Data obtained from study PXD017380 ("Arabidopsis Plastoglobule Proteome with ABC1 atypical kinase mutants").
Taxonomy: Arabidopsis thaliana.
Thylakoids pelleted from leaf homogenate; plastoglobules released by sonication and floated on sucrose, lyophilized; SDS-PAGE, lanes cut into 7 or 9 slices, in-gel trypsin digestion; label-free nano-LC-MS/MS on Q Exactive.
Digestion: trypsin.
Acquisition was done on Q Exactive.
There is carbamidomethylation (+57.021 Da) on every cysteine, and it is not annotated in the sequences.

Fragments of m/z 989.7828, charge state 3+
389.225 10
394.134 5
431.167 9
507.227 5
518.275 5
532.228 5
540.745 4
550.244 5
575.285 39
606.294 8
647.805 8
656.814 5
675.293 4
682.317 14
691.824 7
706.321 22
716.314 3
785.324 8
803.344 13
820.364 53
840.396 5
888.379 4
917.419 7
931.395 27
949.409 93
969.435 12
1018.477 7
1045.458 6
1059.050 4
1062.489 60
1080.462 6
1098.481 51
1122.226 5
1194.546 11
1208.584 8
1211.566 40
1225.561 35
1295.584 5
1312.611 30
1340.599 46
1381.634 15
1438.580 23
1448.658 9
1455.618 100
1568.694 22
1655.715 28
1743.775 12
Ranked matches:
* FFSSKNEEELTSLDDYIENMGENQK (prob. 99%)
Modifications: none
Formula: C127H191N31O49S
Calculated mass: 2966.3128 Da
Error: +4.7 ppm
Stretches of unproven order: F1-E7, G21-K25
Identified fragments: [(575.29, "y5"), (706.32, "y6"), (820.36, "y7"), (949.41, "y8"), (1062.49, "y9"), (1225.56, "y10"), (1340.60, "y11"), (1455.62, "y12"), (1568.69, "y13"), (1655.72, "y14"), (840.40, "b7"), (969.44, "b8"), (1098.48, "b9"), (1211.57, "b10"), (606.29, "b10^2"), (1312.61, "b11"), (656.81, "b11^2"), (803.34, "y7-NH3"), (931.40, "y8-H2O"), (1045.46, "y9-NH3"), (1438.58, "y12-NH3"), (1080.46, "b9-H2O"), (540.75, "b9-H2O^2"), (1194.55, "b10-NH3"), (1295.58, "b11-NH3"), (647.81, "b11-H2O^2"), (1381.63, "b12-H2O"), (691.82, "b12-NH3^2")]